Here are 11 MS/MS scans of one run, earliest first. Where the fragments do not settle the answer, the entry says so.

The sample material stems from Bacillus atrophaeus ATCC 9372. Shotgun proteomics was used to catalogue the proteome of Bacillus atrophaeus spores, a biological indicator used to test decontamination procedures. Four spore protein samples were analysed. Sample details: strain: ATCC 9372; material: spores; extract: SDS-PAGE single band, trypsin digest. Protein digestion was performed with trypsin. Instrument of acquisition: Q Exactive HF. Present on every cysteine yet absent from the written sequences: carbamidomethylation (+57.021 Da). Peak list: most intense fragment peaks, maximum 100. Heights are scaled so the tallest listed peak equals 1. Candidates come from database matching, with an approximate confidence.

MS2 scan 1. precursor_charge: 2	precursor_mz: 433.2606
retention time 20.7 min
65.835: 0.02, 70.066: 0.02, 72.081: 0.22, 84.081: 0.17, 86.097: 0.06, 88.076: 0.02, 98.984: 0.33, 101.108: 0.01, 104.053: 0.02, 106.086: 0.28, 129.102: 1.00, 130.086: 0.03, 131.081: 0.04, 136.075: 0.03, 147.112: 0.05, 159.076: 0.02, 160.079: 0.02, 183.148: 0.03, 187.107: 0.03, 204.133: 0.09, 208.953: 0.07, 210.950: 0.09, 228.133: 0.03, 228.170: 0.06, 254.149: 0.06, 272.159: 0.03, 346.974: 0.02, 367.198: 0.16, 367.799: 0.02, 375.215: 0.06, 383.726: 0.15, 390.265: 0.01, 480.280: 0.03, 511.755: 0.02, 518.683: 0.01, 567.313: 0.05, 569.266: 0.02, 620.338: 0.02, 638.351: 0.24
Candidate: VKASIYGK, very strong
Peak labels:
| m/z | ion |
|---|---|
| 147.112 | y1 |
| 204.133 | y2 |
| 367.198 | y3 |
| 480.280 | y4 |
| 567.313 | y5 |
| 638.351 | y6 |
| 383.726 | y7++ |
| 228.170 | b2 |
| 129.102 | y1-H2O |
| 130.086 | y1-NH3 |
| 187.107 | y2-NH3 |
| 620.338 | y6-H2O |
| 375.215 | y7-NH3++ |
| 254.149 | int. ASI-H2O |
| 272.159 | int. ASI |
| 72.081 | Imm-V |
| 84.081 | Imm-K-NH3 |
| 86.097 | Imm-L/I |
| 101.108 | Imm-K |
| 136.075 | Imm-Y |

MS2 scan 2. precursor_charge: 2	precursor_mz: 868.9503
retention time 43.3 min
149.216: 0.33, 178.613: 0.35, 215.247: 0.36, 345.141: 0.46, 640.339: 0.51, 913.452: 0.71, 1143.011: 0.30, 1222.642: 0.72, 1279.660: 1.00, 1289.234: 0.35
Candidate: DTQIGPLVSKEQHER, strong
Peak labels:
| m/z | ion |
|---|---|
| 913.452 | y7 |
| 1222.642 | y10 |
| 1279.660 | y11 |
| 640.339 | y11++ |
| 345.141 | b3 |

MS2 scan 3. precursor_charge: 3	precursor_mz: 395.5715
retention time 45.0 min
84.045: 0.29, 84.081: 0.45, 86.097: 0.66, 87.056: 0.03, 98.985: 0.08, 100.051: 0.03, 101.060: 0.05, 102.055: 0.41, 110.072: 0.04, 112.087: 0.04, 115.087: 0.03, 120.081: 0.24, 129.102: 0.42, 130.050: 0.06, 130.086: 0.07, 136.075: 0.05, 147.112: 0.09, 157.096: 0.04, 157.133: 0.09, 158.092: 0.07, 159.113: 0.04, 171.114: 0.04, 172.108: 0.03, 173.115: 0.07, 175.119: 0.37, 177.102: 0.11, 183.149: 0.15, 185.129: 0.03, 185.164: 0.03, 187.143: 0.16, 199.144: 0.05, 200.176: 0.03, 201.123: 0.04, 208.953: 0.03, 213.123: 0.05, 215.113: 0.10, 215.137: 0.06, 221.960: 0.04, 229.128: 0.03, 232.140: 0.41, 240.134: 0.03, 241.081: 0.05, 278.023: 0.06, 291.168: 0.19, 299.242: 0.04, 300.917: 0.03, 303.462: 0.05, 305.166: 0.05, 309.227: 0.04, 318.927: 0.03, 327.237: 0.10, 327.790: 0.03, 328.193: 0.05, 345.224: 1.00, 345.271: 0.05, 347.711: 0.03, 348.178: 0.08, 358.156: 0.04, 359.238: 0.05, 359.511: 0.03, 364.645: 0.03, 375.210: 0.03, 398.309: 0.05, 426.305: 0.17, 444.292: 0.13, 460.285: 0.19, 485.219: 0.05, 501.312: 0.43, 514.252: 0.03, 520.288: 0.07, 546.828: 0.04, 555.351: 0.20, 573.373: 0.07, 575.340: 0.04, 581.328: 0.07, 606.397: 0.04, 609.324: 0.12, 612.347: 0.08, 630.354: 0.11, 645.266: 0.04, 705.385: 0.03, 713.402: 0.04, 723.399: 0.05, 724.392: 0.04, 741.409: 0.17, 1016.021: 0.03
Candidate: KVVVEEGVIGR, very strong
Peak labels:
| m/z | ion |
|---|---|
| 175.119 | y1 |
| 232.140 | y2 |
| 345.224 | y3 |
| 173.115 | y3++ |
| 444.292 | y4 |
| 501.312 | y5 |
| 630.354 | y6 |
| 327.237 | b3 |
| 426.305 | b4 |
| 555.351 | b5 |
| 741.409 | b7 |
| 158.092 | y1-NH3 |
| 215.113 | y2-NH3 |
| 328.193 | y3-NH3 |
| 612.347 | y6-H2O |
| 520.288 | y10-NH3++ |
| 309.227 | b3-H2O |
| 723.399 | b7-H2O |
| 200.176 | a2 |
| 299.242 | a3 |
| 398.309 | a4 |
| 129.102 | int. GV-CO |
| 157.096 | int. GV |
| 171.114 | int. IG |
| 199.144 | int. VV |
| 84.045 | Imm-E-H2O |
| 84.081 | Imm-K-NH3 |
| 86.097 | Imm-L/I |
| 102.055 | Imm-E |
| 112.087 | Imm-R-NH3 |
Likely co-fragmented peptide: AFRPHLTLAR, 3+, precursor 394.57. Ions: y3 359.238, b3 375.210, y4 460.285, y5 573.373, b5 609.324

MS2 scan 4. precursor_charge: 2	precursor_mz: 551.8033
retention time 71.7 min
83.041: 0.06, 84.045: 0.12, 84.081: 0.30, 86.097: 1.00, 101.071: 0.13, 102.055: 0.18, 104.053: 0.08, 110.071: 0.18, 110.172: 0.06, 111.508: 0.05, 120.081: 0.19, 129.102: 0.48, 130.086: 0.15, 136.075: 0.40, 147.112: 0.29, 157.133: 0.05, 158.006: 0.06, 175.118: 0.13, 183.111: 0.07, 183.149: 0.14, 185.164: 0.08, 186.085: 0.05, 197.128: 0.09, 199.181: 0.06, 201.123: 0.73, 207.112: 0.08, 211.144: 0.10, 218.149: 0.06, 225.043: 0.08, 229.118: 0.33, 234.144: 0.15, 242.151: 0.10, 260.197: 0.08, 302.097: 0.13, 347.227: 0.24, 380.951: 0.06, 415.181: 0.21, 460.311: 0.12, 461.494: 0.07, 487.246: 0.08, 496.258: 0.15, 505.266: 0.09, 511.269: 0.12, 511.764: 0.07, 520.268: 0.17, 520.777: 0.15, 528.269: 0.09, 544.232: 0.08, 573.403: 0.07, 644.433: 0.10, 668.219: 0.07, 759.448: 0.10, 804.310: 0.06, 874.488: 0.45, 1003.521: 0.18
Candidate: VEDDALILSK, very strong
Peak labels:
| m/z | ion |
|---|---|
| 147.112 | y1 |
| 234.144 | y2 |
| 347.227 | y3 |
| 460.311 | y4 |
| 573.403 | y5 |
| 644.433 | y6 |
| 759.448 | y7 |
| 874.488 | y8 |
| 1003.521 | y9 |
| 229.118 | b2 |
| 129.102 | y1-H2O |
| 130.086 | y1-NH3 |
| 201.123 | a2 |
| 302.097 | int. DDA |
| 415.181 | int. DDAL |
| 84.045 | Imm-E-H2O |
| 84.081 | Imm-K-NH3 |
| 86.097 | Imm-L/I |
| 102.055 | Imm-E |

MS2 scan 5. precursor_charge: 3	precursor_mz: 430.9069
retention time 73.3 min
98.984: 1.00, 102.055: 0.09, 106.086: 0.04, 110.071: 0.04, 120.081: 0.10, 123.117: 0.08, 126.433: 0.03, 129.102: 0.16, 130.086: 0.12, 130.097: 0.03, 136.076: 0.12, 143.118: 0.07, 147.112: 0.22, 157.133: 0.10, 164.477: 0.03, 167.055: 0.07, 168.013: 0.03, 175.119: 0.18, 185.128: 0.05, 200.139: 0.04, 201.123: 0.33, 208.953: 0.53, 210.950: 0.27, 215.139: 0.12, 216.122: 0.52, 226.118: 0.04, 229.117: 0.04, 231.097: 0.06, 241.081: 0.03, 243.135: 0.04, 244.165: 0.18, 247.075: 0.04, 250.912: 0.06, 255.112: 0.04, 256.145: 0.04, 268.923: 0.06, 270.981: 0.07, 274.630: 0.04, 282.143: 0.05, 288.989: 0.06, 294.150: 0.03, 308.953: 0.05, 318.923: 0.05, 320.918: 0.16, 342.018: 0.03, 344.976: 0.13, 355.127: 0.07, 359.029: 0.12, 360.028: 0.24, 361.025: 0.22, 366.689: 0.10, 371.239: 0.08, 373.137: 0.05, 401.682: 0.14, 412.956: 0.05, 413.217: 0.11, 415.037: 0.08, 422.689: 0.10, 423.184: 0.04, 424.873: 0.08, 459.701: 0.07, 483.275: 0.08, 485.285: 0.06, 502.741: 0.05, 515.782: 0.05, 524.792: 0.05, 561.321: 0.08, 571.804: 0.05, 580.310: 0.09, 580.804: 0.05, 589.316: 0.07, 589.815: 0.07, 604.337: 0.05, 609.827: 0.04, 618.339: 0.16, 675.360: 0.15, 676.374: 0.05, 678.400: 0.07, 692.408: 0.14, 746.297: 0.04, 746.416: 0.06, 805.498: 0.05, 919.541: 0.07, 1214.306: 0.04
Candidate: IEENIFRLEK, strong
Peak labels:
| m/z | ion |
|---|---|
| 147.112 | y1 |
| 692.408 | y5 |
| 805.498 | y6 |
| 919.541 | y7 |
| 524.792 | y8++ |
| 589.316 | y9++ |
| 243.135 | b2 |
| 129.102 | y1-H2O |
| 130.086 | y1-NH3 |
| 515.782 | y8-H2O++ |
| 580.310 | y9-H2O++ |
| 580.804 | y9-NH3++ |
| 215.139 | a2 |
| 102.055 | Imm-E |
| 120.081 | Imm-F |
| 589.815 | y9++ isotope |

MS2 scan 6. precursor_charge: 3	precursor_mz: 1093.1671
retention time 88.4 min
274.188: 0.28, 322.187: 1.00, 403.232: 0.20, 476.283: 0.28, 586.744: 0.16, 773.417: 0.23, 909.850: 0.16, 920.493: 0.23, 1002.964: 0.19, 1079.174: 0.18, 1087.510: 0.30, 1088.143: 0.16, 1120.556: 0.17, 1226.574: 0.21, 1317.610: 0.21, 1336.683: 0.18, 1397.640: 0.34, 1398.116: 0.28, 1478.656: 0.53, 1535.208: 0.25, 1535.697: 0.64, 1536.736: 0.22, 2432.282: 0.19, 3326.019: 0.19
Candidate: AHLYCDFNSDETEKMTDATKFEQIEVR, weak
Peak labels:
| m/z | ion |
|---|---|
| 274.188 | y2 |
| 403.232 | y3 |
| 773.417 | y6 |
| 920.493 | y7 |
| 1478.656 | y24++ |
| 1535.208 | y25++ |
| 322.187 | b3 |
| 1535.697 | y25++ isotope |

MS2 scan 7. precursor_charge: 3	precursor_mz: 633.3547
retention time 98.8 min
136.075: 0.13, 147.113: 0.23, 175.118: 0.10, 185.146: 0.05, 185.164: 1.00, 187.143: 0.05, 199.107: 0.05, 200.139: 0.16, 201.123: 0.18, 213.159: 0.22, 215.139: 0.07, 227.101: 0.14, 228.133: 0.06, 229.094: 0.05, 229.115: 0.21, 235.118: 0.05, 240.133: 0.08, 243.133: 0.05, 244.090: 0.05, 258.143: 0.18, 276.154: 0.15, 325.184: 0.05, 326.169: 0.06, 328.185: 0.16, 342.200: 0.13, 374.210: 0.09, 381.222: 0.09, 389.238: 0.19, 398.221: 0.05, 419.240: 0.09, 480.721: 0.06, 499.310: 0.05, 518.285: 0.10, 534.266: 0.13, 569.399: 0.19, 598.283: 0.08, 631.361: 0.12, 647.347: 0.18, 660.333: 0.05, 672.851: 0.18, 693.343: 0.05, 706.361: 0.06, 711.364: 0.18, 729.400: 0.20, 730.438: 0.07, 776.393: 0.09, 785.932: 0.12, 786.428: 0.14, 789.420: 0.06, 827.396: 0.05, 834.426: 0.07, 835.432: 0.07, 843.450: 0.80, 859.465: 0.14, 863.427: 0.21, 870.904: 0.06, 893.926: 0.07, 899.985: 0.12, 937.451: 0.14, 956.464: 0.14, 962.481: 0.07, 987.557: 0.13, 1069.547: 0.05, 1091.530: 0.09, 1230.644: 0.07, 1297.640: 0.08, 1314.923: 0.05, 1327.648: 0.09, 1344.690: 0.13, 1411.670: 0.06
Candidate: VIDLINNEKEVLEIEK, very strong
Peak labels:
| m/z | ion |
|---|---|
| 147.113 | y1 |
| 276.154 | y2 |
| 389.238 | y3 |
| 518.285 | y4 |
| 631.361 | y5 |
| 730.438 | y6 |
| 859.465 | y7 |
| 987.557 | y8 |
| 1230.644 | y10 |
| 1344.690 | y11 |
| 672.851 | y11++ |
| 729.400 | y12++ |
| 785.932 | y13++ |
| 843.450 | y14++ |
| 899.985 | y15++ |
| 213.159 | b2 |
| 328.185 | b3 |
| 258.143 | y2-H2O |
| 1327.648 | y11-NH3 |
| 185.164 | a2 |
| 200.139 | int. IN-CO |
| 201.123 | int. ID-CO |
| 215.139 | int. LE-CO |
| 228.133 | int. IN |
| 229.094 | int. NN |
| 229.115 | int. ID |
| 243.133 | int. LE |
| 244.090 | int. NE |
| 342.200 | int. IDL |
| 786.428 | y13++ isotope |

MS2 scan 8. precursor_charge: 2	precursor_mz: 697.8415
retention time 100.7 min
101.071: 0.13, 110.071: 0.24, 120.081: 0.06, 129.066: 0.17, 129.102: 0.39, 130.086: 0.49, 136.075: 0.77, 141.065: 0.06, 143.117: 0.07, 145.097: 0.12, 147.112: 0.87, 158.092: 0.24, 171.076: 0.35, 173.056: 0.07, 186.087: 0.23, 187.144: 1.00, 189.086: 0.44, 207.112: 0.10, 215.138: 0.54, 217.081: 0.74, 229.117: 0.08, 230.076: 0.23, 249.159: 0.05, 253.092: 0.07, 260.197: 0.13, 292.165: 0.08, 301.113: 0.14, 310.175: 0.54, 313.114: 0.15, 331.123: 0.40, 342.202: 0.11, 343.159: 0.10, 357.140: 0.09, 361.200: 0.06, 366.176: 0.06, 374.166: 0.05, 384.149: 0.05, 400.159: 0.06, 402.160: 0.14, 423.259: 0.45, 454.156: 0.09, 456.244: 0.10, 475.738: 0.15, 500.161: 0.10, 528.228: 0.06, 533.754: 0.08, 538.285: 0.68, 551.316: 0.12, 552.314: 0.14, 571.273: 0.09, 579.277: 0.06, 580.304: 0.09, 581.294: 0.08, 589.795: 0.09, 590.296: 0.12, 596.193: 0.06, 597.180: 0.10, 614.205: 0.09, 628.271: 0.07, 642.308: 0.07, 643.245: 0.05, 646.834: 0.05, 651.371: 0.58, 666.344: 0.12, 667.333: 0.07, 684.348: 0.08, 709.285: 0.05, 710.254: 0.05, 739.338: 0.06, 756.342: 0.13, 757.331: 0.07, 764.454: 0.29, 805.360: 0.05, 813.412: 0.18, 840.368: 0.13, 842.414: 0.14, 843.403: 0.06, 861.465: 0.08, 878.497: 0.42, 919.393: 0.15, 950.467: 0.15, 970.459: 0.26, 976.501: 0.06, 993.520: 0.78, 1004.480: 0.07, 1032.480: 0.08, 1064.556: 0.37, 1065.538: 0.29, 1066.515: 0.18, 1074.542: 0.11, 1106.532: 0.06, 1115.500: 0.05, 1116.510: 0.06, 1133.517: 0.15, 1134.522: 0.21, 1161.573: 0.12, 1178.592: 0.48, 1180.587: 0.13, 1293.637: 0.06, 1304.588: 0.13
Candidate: TDNADNLLDLYK, very strong
Peak labels:
| m/z | ion |
|---|---|
| 147.112 | y1 |
| 310.175 | y2 |
| 423.259 | y3 |
| 538.285 | y4 |
| 651.371 | y5 |
| 764.454 | y6 |
| 878.497 | y7 |
| 993.520 | y8 |
| 1064.556 | y9 |
| 1178.592 | y10 |
| 1293.637 | y11 |
| 217.081 | b2 |
| 331.123 | b3 |
| 402.160 | b4 |
| 129.102 | y1-H2O |
| 130.086 | y1-NH3 |
| 292.165 | y2-H2O |
| 861.465 | y7-NH3 |
| 976.501 | y8-NH3 |
| 1161.573 | y10-NH3 |
| 581.294 | y10-NH3++ |
| 313.114 | b3-H2O |
| 384.149 | b4-H2O |
| 500.161 | b5-NH3 |
| 614.205 | b6-NH3 |
| 840.368 | b8-NH3 |
| 189.086 | a2 |
| 374.166 | a4 |
| 158.092 | int. NA-CO |
| 186.087 | int. NA |
| 229.117 | int. LD |
| 230.076 | int. DN |
| 301.113 | int. DNA |
| 342.202 | int. LLD |
| 343.159 | int. DNL |
| 456.244 | int. DNLL |
| 136.075 | Imm-Y |
Likely co-fragmented peptide: TLLDHFDQYIK, 2+, precursor 696.86. Ions: b2 215.138, y2 260.197, y4 551.316, b5 580.304, y5 666.344, y6 813.412, y7 950.467, b8 970.459, b9 1133.517

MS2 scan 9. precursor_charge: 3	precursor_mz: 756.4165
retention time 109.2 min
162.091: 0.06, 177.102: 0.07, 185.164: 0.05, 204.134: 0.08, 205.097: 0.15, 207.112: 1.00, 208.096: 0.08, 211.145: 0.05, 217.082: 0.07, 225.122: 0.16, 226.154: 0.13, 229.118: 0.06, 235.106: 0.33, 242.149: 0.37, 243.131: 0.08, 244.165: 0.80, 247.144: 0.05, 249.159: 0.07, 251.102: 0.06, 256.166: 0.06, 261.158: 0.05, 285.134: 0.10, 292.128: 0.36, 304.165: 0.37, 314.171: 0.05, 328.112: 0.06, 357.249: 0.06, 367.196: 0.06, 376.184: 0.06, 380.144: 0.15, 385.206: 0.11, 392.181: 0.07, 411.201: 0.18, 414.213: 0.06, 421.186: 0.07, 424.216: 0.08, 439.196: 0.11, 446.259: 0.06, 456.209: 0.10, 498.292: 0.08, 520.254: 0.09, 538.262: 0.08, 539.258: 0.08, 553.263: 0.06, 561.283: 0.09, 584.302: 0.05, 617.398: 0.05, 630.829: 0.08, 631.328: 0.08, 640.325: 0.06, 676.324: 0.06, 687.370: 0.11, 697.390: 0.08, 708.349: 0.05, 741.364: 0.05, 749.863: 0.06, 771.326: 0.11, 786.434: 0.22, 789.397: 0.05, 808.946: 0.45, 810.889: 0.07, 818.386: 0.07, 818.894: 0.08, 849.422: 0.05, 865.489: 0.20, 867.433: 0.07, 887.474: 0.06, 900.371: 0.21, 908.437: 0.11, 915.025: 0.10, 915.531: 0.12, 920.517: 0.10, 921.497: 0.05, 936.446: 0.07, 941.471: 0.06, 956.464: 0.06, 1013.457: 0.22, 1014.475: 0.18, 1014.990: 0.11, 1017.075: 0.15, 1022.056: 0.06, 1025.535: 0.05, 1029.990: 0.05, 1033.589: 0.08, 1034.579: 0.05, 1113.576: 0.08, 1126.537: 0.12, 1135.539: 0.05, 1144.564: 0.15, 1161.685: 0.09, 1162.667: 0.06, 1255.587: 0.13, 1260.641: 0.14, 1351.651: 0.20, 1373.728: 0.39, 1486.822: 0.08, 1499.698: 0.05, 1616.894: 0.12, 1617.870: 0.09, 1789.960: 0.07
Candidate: SFGFVIPDDKKITSDIFIPK, very strong
Peak labels:
| m/z | ion |
|---|---|
| 244.165 | y2 |
| 357.249 | y3 |
| 617.398 | y5 |
| 1033.589 | y9 |
| 1161.685 | y10 |
| 1616.894 | y14 |
| 808.946 | y14++ |
| 865.489 | y15++ |
| 915.025 | y16++ |
| 1017.075 | y18++ |
| 235.106 | b2 |
| 292.128 | b3 |
| 439.196 | b4 |
| 538.262 | b5 |
| 226.154 | y2-H2O |
| 421.186 | b4-H2O |
| 520.254 | b5-H2O |
| 207.112 | a2 |
| 411.201 | a4 |
| 304.165 | int. GFV |
| 328.112 | int. PDD |
| 376.184 | int. DIF |
| 456.209 | int. PDDK |
| 584.302 | int. PDDKK |
| 697.390 | int. PDDKKI |
| 915.531 | y16++ isotope |

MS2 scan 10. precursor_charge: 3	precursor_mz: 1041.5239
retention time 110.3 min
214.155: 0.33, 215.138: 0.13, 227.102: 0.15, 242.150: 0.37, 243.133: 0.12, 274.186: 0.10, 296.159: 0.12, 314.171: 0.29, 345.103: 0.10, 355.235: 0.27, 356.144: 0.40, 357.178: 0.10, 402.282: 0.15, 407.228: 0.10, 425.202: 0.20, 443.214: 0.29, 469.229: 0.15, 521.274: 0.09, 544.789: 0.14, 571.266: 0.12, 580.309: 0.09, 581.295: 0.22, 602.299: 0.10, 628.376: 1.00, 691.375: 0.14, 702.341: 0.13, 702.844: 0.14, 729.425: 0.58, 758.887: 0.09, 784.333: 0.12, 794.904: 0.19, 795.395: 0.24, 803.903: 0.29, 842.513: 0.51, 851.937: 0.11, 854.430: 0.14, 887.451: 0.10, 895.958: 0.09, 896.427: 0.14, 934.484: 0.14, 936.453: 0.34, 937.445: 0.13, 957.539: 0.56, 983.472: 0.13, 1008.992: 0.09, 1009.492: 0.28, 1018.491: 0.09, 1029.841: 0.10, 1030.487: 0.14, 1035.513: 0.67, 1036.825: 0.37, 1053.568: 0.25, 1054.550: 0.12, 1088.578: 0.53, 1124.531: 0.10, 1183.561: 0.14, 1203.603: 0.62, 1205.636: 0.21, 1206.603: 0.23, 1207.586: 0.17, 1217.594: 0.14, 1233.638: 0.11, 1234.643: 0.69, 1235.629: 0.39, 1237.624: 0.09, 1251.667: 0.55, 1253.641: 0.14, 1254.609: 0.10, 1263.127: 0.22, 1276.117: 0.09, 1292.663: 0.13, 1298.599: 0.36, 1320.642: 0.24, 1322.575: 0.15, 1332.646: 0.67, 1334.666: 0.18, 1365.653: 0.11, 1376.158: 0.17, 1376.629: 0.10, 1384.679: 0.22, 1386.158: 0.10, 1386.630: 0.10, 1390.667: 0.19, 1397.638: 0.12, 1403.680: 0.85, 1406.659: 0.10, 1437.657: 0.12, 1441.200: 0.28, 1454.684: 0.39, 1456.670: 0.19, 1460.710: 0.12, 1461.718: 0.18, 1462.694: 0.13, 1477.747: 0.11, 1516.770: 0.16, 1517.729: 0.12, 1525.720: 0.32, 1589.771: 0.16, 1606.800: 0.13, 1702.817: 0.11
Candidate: QLLQDLGREPTPEEIAEDMDLTPEKVR, very strong
Peak labels:
| m/z | ion |
|---|---|
| 274.186 | y2 |
| 402.282 | y3 |
| 628.376 | y5 |
| 729.425 | y6 |
| 842.513 | y7 |
| 957.539 | y8 |
| 1088.578 | y9 |
| 544.789 | y9++ |
| 1203.603 | y10 |
| 602.299 | y10++ |
| 1332.646 | y11 |
| 1403.680 | y12 |
| 702.341 | y12++ |
| 1516.770 | y13 |
| 758.887 | y13++ |
| 936.453 | y16++ |
| 1035.513 | y18++ |
| 1206.603 | y21++ |
| 1263.127 | y22++ |
| 1320.642 | y23++ |
| 1384.679 | y24++ |
| 1441.200 | y25++ |
| 242.150 | b2 |
| 355.235 | b3 |
| 1053.568 | b9 |
| 1251.667 | b11 |
| 1477.747 | b13 |
| 1606.800 | b14 |
| 803.903 | b14++ |
| 895.958 | b16++ |
| 1386.630 | y12-NH3 |
| 1254.609 | y22-NH3++ |
| 1376.158 | y24-NH3++ |
| 580.309 | b5-H2O |
| 581.295 | b5-NH3 |
| 1233.638 | b11-H2O |
| 1234.643 | b11-NH3 |
| 1460.710 | b13-NH3 |
| 1589.771 | b14-NH3 |
| 794.904 | b14-H2O++ |
| 795.395 | b14-NH3++ |
| 851.937 | b15-NH3++ |
| 887.451 | b16-NH3++ |
| 1008.992 | b18-H2O++ |
| 1009.492 | b18-NH3++ |
| 214.155 | a2 |
| 215.138 | int. LT |
| 227.102 | int. EP |
| 243.133 | int. EI |
| 296.159 | int. PTP |
| 314.171 | int. EIA |
| 356.144 | int. PEE |
| 357.178 | int. LQD |
| 425.202 | int. EPTP |
| 443.214 | int. EEIA |
| 469.229 | int. PEEI |
| 702.844 | y12++ isotope |
| 1461.718 | b13-NH3 isotope |

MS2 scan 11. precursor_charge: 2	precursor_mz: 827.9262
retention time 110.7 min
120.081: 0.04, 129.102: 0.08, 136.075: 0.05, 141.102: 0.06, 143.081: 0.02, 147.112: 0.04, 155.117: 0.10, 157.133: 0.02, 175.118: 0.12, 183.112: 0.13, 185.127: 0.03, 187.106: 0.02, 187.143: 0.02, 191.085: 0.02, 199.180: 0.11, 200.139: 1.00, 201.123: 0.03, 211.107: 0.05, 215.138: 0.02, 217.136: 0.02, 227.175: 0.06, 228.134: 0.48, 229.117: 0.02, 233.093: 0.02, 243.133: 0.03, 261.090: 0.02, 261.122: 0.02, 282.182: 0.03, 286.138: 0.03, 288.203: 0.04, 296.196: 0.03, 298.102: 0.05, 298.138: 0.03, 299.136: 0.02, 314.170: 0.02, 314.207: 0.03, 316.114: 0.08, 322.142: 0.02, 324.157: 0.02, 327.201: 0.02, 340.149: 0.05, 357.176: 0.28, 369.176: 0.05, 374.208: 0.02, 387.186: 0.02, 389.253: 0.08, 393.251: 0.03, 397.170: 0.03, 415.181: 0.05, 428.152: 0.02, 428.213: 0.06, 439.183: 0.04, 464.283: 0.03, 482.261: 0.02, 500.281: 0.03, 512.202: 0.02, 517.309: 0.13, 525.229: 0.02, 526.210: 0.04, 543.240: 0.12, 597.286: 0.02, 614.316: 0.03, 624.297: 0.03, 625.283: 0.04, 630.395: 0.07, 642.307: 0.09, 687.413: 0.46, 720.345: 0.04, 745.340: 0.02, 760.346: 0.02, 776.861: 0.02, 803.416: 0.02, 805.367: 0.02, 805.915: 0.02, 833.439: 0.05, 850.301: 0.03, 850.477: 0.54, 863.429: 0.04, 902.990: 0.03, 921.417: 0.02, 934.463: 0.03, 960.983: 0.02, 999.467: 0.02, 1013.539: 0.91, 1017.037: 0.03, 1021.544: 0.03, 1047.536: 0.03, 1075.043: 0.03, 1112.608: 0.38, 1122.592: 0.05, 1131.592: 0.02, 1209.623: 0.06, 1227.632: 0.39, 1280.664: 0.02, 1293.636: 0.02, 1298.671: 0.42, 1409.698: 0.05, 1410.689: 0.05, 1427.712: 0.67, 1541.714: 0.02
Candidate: NIEADVYYGIQTLR, very strong
Peak labels:
| m/z | ion |
|---|---|
| 175.118 | y1 |
| 288.203 | y2 |
| 389.253 | y3 |
| 517.309 | y4 |
| 630.395 | y5 |
| 687.413 | y6 |
| 850.477 | y7 |
| 1013.539 | y8 |
| 1112.608 | y9 |
| 1227.632 | y10 |
| 614.316 | y10++ |
| 1298.671 | y11 |
| 1427.712 | y12 |
| 228.134 | b2 |
| 357.176 | b3 |
| 428.213 | b4 |
| 543.240 | b5 |
| 642.307 | b6 |
| 805.367 | b7 |
| 500.281 | y4-NH3 |
| 1209.623 | y10-H2O |
| 1280.664 | y11-H2O |
| 1409.698 | y12-H2O |
| 1410.689 | y12-NH3 |
| 211.107 | b2-NH3 |
| 340.149 | b3-NH3 |
| 525.229 | b5-H2O |
| 526.210 | b5-NH3 |
| 624.297 | b6-H2O |
| 625.283 | b6-NH3 |
| 200.139 | a2 |
| 187.143 | int. TL-CO |
| 215.138 | int. TL |
| 243.133 | int. IE |
| 286.138 | int. ADV |
| 298.102 | int. EAD-H2O |
| 314.170 | int. IEA |
| 316.114 | int. EAD |
| 415.181 | int. EADV |
| 136.075 | Imm-Y |